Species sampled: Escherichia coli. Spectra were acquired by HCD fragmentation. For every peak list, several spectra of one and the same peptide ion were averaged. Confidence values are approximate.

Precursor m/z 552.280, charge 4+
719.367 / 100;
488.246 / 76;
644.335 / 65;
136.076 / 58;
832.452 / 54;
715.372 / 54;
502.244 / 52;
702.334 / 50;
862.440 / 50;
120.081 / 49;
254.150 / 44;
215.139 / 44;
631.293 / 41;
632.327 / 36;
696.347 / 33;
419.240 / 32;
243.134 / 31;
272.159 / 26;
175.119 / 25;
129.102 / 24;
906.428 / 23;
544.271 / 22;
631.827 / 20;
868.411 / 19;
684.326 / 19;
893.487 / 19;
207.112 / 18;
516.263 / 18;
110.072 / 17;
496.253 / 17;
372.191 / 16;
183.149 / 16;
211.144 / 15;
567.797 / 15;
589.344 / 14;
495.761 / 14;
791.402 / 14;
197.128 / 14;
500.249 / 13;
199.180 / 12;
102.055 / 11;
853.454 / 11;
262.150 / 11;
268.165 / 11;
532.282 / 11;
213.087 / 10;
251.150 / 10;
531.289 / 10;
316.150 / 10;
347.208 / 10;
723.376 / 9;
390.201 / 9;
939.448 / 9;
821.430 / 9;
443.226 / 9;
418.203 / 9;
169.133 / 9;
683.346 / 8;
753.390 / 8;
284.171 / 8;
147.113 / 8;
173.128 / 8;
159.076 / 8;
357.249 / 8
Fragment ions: 175.119 = y1 +R, 516.263 = y4 +GFH, 631.293 = y5 +N(+0.98), 316.150 = y5^2, 702.334 = y6 +A, 532.282 = b10^2, 567.797 = b11^2 +A, 631.827 = b12^2 +Q, 696.347 = b13^2 +E, 254.150 = b3-NH3, 939.448 = b18-NH3^2, 102.055 = E immonium, 110.072 = H immonium, 120.081 = F immonium
Sequence: KAAIDN(+0.98)AIHQAQELAN(+0.98)GFHR
ID confidence: fairly high
Chemical formula: C95H148N30O31 | Bonds covered: 8 of 19 | Protein match: Uncharacterized protein YggE (yggE, P0ADS6) | Position in protein: 159-178 | Species: Escherichia coli